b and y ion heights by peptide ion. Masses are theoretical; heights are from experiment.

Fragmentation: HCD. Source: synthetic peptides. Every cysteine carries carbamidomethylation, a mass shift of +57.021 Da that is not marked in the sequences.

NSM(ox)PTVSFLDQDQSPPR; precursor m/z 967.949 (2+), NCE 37
175.119		19 y_1
202.082		25 b_2
272.172		8 y_2
349.118		41 b_3
369.224		62 y_3
456.257		21 y_4
547.218		2 b_5
584.315		83 y_5
699.342		12 y_6
827.401		78 y_7
942.428		38 y_8
1055.512		38 y_9
1202.580		35 y_10
1289.612		100 y_11
1388.680		26 y_12
1489.728		10 y_13
1586.781		63 y_14

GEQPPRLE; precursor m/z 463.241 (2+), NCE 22
148.060		2 y_1
187.071		19 b_2
261.145		1 y_2
306.179		8 y_5(2+)
315.130		25 b_3
370.208		8 y_6(2+)
412.183		1 b_4
417.246		2 y_3
514.298		7 y_4
611.351		100 y_5
739.410		9 y_6

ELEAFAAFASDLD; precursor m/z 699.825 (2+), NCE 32
134.045		25 y_1
243.134		19 b_2
247.129		77 y_2
372.177		28 b_3
443.214		33 b_4
590.282		42 b_5
661.319		49 b_6
732.356		100 b_7
879.425		35 b_8

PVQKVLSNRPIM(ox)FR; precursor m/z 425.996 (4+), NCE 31
175.119		12 y_1
197.128		15 b_2
227.145		2 b_4(2+)
276.679		15 b_5(2+)
322.187		4 y_2
325.187		21 b_3
333.221		5 b_6(2+)
346.183		3 y_8(3+)
418.234		2 y_6(2+)
453.282		13 b_4
459.599		5 y_11(3+)
469.223		2 y_3
502.285		5 y_12(3+)
518.771		100 y_8(2+)
535.308		16 y_13(3+)
552.350		6 b_5
575.313		99 y_9(2+)
624.848		35 y_10(2+)
679.360		7 y_5
688.895		28 y_11(2+)
752.924		4 y_12(2+)

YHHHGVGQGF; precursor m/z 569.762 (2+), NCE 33
166.086		44 y_1
223.108		31 y_2
301.130		100 b_2
366.172		13 b_6(2+)
438.188		41 b_3
458.712		40 b_8(2+)
487.223		35 b_9(2+)
488.231		37 y_9(2+)
632.269		17 b_5
701.337		38 y_7
731.337		38 b_6
788.359		24 b_7
838.395		48 y_8
916.417		25 b_8

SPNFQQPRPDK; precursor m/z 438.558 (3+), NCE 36
147.113		16 y_1
185.092		21 b_2
262.140		3 y_2
299.135		4 b_3
306.677		8 y_5(2+)
359.193		15 y_3
434.735		2 y_7(2+)
446.203		1 b_4
508.270		7 y_8(2+)
515.294		6 y_4
565.291		6 y_9(2+)
612.346		100 y_5
740.405		36 y_6
868.464		32 y_7
1015.532		6 y_8
1129.575		3 y_9